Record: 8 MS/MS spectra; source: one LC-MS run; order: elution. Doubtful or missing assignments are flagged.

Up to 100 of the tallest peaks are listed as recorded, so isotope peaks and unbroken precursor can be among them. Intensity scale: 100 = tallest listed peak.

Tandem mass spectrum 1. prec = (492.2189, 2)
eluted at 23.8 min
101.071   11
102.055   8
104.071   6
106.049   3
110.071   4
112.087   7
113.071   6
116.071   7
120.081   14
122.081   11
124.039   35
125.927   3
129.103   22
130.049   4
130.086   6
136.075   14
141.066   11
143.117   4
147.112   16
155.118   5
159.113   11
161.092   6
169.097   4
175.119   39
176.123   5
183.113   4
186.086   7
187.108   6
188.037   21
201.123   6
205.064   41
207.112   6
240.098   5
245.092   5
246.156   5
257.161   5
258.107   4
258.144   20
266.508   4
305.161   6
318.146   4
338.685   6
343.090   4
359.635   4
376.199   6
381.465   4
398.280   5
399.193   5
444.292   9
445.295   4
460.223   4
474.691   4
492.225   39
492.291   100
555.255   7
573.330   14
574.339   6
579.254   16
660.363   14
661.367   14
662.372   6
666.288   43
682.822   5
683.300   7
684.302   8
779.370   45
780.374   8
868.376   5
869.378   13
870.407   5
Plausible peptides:
* GM(+15.99)LSGTMDR	0.65
Peak assignments: 112.087 is immonium R-NH3, 141.066 is b2-CH4SO+, 175.119 is y1+, 176.123 is y1+ isotope, 205.064 is b2+, 258.144 is internal LSG, 318.146 is b3+, 579.254 is y5+, 666.288 is y6+, 779.370 is y7+, 780.374 is y7+ isotope

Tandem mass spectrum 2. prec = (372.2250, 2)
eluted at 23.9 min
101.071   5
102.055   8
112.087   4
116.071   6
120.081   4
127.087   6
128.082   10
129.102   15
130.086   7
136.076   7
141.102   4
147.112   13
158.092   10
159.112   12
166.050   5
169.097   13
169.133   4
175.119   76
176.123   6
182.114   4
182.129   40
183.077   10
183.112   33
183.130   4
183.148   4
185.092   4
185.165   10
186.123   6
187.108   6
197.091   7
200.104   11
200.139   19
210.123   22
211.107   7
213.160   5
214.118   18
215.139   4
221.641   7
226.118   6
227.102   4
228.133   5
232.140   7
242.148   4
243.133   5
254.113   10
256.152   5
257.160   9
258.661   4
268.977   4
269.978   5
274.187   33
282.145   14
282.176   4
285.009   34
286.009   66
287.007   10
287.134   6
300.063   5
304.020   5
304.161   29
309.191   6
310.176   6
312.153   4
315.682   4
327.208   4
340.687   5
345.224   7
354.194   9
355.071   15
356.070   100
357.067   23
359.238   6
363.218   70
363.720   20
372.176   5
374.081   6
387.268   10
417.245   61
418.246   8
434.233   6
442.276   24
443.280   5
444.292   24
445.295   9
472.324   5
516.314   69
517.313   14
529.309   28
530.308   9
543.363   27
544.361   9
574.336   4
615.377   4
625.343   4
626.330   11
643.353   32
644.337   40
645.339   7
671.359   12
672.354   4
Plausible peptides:
* AGVVEIR	0.25
* AGVVELR	0.10
These differ only by I and L, which have the same mass.
Peak assignments (top candidate): 101.071 is a2+, 102.055 is immonium E, 112.087 is immonium R-NH3, 158.092 is y1-NH3+, 175.119 is y1+, 176.123 is y1+ isotope, 200.139 is a3+, 210.123 is b3-H2O+, 228.133 is b3+, 258.661 is y4++, 309.191 is b4-H2O+, 363.218 is p-H2O++, 363.720 is p-H2O++ isotope, 417.245 is y3+, 418.246 is y3+ isotope, 516.314 is y4+, 517.313 is y4+ isotope, 615.377 is y5+

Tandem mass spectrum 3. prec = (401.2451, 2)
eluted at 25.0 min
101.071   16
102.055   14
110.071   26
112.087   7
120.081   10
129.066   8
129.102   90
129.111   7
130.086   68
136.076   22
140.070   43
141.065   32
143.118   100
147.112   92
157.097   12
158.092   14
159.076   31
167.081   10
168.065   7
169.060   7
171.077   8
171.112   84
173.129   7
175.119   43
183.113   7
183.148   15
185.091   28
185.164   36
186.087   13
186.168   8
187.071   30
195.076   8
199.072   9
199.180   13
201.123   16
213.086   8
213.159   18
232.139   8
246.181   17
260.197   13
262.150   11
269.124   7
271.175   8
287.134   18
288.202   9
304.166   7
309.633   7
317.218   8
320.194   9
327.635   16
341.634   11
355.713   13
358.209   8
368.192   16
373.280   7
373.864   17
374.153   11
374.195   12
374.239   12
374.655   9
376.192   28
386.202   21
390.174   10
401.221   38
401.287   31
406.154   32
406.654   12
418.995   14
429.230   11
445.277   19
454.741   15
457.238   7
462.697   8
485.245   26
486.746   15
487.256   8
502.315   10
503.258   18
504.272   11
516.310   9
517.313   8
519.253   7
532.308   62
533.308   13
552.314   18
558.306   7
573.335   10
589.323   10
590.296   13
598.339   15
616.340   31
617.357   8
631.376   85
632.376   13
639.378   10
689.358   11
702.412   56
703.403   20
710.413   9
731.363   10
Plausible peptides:
* VAVSAGAVK	0.99
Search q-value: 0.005
Protein's organism: Marchantia polymorpha
Peak assignments: 129.102 is y1-H2O+, 130.086 is y1-NH3+, 143.118 is a2+, 147.112 is y1+, 171.112 is b2+, 246.181 is y2+, 287.134 is internal SAGA, 317.218 is y3+, 374.239 is y4+, 445.277 is y5+, 532.308 is y6+, 533.308 is y6+ isotope, 631.376 is y7+, 632.376 is y7+ isotope, 702.412 is y8+

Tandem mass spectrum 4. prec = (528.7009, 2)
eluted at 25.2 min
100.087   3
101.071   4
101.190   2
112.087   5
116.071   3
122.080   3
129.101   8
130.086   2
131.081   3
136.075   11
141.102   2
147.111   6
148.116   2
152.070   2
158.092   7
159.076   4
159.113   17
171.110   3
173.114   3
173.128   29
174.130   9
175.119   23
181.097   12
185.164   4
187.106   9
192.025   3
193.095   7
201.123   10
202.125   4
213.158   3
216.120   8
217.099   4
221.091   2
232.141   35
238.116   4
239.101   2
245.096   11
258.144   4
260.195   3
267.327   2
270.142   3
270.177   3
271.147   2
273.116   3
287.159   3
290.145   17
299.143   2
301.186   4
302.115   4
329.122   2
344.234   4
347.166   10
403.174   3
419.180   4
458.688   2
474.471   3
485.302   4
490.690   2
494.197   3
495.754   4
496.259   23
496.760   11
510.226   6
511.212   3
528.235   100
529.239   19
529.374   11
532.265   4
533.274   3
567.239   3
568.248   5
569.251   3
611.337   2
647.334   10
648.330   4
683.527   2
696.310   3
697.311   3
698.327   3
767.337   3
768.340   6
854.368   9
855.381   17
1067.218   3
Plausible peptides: no reliable match

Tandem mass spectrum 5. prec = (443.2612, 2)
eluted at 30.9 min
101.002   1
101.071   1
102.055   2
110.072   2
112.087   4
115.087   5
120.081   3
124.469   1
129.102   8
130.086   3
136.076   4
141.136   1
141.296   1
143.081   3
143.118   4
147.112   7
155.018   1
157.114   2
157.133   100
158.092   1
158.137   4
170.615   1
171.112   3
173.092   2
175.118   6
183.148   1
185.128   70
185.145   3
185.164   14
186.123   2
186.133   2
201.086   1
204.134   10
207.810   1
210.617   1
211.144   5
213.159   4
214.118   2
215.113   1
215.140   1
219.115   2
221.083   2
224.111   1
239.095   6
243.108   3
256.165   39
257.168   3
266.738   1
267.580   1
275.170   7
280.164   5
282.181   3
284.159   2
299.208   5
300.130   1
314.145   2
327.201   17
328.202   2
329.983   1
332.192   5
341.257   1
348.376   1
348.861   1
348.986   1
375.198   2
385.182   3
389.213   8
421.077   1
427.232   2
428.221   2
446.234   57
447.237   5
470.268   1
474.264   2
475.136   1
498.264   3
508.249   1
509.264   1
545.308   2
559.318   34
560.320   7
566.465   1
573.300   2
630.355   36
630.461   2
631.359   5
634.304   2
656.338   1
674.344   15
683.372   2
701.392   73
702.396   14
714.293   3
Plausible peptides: unidentified

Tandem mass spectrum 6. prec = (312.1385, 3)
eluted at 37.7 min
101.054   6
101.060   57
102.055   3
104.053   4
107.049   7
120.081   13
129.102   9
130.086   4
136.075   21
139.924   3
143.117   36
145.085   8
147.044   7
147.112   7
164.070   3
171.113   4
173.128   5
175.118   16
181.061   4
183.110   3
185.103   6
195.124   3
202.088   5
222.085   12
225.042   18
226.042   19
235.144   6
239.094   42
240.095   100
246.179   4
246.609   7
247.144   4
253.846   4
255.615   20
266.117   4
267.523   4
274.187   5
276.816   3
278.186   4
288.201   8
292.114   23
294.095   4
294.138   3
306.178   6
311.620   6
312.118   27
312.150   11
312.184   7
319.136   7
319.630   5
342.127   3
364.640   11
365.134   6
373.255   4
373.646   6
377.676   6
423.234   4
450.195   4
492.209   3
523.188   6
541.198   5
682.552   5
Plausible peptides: no peptide assigned

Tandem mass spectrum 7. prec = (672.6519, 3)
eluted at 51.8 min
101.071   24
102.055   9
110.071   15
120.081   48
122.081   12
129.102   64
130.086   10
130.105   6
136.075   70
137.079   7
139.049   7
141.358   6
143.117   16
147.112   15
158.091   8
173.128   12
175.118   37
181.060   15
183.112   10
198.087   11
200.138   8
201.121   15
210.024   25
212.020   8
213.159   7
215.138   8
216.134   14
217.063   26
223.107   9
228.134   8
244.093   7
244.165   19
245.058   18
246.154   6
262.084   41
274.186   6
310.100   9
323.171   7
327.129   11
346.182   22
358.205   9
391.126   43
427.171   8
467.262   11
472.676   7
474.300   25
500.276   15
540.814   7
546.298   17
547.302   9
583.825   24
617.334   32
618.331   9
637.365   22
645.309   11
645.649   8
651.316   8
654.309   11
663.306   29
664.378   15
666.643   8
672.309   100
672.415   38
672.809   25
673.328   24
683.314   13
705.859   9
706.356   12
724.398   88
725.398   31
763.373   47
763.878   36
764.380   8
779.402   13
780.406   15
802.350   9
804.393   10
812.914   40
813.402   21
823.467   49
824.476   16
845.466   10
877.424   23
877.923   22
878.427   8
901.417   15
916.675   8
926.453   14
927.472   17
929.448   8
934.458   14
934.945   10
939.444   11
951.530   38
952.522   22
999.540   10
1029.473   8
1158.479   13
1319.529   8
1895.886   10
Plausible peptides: unassigned

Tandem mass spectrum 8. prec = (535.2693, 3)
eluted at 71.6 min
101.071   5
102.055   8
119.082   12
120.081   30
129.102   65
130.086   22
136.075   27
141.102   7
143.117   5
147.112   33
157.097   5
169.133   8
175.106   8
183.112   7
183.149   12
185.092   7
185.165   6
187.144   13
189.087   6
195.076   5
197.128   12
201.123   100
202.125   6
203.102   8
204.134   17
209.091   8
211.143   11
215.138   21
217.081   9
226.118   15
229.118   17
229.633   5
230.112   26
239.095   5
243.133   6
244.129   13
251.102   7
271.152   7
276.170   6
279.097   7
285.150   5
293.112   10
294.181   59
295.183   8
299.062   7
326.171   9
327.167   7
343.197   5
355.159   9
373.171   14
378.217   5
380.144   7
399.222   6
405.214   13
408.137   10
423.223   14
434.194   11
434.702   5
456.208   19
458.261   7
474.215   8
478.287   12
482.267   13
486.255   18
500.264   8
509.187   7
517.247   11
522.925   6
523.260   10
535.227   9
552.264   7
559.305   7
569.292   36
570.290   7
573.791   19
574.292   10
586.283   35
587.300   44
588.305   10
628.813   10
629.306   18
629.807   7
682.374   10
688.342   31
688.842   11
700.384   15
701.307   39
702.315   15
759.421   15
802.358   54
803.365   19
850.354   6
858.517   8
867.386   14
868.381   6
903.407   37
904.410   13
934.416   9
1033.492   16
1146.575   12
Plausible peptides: no confident match

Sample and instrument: Origin (species): Marchantia polymorpha. Conditions of this sample: run type: fraction series; material: thallus with rhizoids; pooled conditions: Tak-1, Tak-2, Mpfer-1, Mpmri-1; extract: strong cation exchange fractionation; fraction: SCX fraction 6. Cleaved with trypsin. Spectra from Q Exactive Plus, fragmentation method HCD.